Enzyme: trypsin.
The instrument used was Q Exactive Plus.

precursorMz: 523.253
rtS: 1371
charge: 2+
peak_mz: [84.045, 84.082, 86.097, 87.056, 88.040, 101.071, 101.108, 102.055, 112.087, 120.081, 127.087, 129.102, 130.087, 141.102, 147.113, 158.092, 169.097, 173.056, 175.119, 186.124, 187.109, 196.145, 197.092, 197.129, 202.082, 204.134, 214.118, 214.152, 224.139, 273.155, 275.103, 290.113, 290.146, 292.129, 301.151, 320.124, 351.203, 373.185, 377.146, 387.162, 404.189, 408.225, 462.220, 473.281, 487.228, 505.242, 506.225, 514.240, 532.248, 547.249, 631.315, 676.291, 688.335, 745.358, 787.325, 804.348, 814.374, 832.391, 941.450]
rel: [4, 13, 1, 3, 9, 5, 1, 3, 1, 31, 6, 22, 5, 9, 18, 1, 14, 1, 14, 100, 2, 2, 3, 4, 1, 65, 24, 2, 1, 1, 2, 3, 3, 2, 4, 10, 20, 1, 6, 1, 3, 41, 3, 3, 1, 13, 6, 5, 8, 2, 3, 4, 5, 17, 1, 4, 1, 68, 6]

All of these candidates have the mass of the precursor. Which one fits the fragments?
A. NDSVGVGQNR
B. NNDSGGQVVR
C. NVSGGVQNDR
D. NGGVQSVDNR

C. Matching the b and y ions to the spectrum gives 1 for A, 1 for B, 11 for C and 2 for D.

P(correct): 0.99
Ion assignments: 186.124 [a2+]; 832.391 [y8+]; 214.118 [b2+]; 745.358 [y7+]; 175.119 [y1+]; 169.097 [VS-H2O internal]; 88.040 [Imm-D]; 532.248 [y4+]; 101.071 [Imm-Q]; 514.240 [y4-H2O+]; 688.335 [y6+]; 84.045 [Imm-Q-NH3]; 301.151 [b3+]; 290.146 [y2+]; 87.056 [a1+]; 404.189 [y3+]; 197.092 [b2-NH3+]; 631.315 [y5+]; 187.109 [VS internal]; 373.185 [y7++]; 814.374 [y8-H2O+]; 273.155 [a3+]; 387.162 [y3-NH3+]; 202.082 [SGG internal]; 158.092 [y1-NH3+]; 112.087 [Imm-R-NH3]